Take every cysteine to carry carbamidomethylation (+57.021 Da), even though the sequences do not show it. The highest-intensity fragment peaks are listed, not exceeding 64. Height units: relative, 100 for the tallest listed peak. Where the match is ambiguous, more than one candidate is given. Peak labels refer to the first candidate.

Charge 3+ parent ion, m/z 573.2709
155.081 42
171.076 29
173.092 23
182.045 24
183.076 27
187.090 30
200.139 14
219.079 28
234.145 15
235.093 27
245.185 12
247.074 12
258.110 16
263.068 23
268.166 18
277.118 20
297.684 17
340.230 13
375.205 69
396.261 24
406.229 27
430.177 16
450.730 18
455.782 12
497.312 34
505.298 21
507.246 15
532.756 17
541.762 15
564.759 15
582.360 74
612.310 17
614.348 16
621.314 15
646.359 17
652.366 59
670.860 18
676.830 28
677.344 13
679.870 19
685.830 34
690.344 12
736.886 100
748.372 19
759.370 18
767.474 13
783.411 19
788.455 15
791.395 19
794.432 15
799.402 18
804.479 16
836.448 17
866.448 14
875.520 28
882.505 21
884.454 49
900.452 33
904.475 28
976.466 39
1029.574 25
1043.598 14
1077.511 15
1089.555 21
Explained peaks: 173.092 a(2); 183.076 b(2)-H2O; 375.205 y(3); 612.310 y(11)-H2O++; 621.314 y(11)++; 676.830 y(12)-H2O++; 685.830 y(12)++; 690.344 y(6); 759.370 y(13)++; 791.395 y(7); 904.475 y(8)
Peptide matches:
1. EAFEEAHLTSLDPMK (firm, 99%)
Elemental formula: C75H116N18O26S
Monoisotopic mass: 1716.8029 Da
Explained intensity: 19%
Cleavages seen: 7 of 14
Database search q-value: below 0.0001
Order not shown by the fragments: E1-A2, E5-H7, S10-D12, P13-K15
Probable second peptide in the scan: DM[Oxidation]TMFVTASK [z=2] - 234.145 y(2); 263.068 b(2); 406.229 y(4); 505.298 y(5); 652.366 y(6); 783.411 y(7); 884.454 y(8)

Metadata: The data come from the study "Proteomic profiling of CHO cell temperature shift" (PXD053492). The sample was prepared from Cricetulus griseus. Sample conditions: strain: CHO-K1 (monoclonal antibody producing); material: cells; medium: SFM-II; treatment: 37 °C (no shift). The sample was digested using trypsin. Fragment spectra were generated by HCD and measured on Orbitrap Eclipse.